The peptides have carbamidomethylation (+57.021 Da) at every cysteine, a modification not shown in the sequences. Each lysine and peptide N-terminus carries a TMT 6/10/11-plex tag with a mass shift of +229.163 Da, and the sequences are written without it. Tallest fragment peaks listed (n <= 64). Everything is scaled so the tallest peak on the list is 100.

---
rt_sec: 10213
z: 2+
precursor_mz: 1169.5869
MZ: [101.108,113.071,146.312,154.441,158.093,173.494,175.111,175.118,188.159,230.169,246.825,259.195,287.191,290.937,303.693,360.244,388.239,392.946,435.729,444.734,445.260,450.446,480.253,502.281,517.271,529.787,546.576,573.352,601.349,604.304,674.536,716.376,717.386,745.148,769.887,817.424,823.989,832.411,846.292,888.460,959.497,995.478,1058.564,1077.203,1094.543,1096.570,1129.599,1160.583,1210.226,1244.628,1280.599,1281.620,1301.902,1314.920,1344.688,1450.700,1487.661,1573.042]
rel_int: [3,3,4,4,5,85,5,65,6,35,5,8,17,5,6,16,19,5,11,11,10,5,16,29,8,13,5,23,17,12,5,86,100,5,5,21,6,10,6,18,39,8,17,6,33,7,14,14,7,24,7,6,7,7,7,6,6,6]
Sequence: GTGGVDTAAVADVYDISNIDR
Estimated confidence: 99%
PTMs: only the fixed ones | Elemental formula: C96[13C]4H161N26[15N]O37 | Bond coverage: 18 of 20 | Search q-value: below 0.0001 | Neutral mass: 2337.159 Da | Order taken from the database: N18-D20
Peak labels: 717.386 [y6], 716.376 [b6], 175.118 [y1], 959.497 [b9], 230.169 [cleaved tag], 1094.543 [y9], 502.281 [b4], 1244.628 [b12], 573.352 [a5], 817.424 [b7], 388.239 [b2], 888.460 [b8], 601.349 [b5], 1058.564 [b10], 287.191 [b1], 360.244 [a2], 1129.599 [b11], 1160.583 [prec-H2O(2+)], 604.304 [y5], 445.260 [b3], 832.411 [y7], 995.478 [y8], 517.271 [y4], 259.195 [a1], 1280.599 [y11], 1450.700 [y13], 158.093 [y1-NH3]

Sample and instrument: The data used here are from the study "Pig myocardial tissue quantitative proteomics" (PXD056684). This sample is of Sus scrofa domesticus origin. Recorded for this sample: strain: Large White; material: myocardial tissue. Protease: trypsin. The peptide ions were fragmented by HCD; the mass spectrometer was Orbitrap Fusion.